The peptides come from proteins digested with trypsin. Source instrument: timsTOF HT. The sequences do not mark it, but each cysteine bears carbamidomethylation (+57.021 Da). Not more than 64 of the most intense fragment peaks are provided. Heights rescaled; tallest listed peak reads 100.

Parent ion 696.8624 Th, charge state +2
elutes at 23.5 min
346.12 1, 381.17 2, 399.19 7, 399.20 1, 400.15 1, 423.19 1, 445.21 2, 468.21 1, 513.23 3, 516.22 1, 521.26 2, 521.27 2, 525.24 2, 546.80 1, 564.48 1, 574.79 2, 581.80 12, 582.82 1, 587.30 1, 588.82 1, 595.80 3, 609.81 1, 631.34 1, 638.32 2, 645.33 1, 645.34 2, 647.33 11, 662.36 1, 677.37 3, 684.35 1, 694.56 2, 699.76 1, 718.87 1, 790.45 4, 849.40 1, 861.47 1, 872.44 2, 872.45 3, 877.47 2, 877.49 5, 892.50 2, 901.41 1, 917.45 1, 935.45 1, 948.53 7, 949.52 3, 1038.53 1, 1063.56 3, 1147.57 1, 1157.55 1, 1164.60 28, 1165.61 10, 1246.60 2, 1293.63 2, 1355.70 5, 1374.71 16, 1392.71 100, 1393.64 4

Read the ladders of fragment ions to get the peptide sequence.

Precursor record: m/z 696.8624 | charge 2+ | neutral mass 1391.710 Da.

y-ion ladder, read starting at the C-terminus, from H2O plus a proton (19.018):
y ion 521.27: +502.25 = a gap (residues unknown)
y ion 677.37: +156.10 = R
y ion 790.45: +113.08 = L/I
y ion 877.49: +87.04 = S
y ion 948.53: +71.04 = A
y ion 1063.56: +115.03 = D
y ion 1164.60: +101.04 = T
y ion 1293.63: +129.03 = E
Delta mass, final y ion to intact peptide (MH+): 99.09 = V

Reading from the N-terminal end, the b series starts at a proton (1.007):
b ion 872.45: +871.44 = a gap (residues unknown)
b ion 1246.60: +374.15 = a gap (residues unknown)
Step from the last b ion to MH+ less water: 128.11 = K

Combined: VETDASLR<gap 374.15>K. These steps give only the mass of each gap. L stands for leucine or isoleucine, which have the same mass.

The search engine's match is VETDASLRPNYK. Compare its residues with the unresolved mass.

PNY weighs 374.159, for the gap of 374.15.
Calculated mass 1391.704 Da; observed 1391.710 Da.

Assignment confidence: 0.99
Fragment matches: 521.27 is y4, 638.32 is y11-H2O++, 647.33 is y11++, 677.37 is y5, 790.45 is y6, 872.45 is b8, 877.49 is y7, 948.53 is y8, 1063.56 is y9, 1147.57 is y10-NH3, 1164.60 is y10, 1246.60 is b11, 1293.63 is y11, 1392.71 is precursor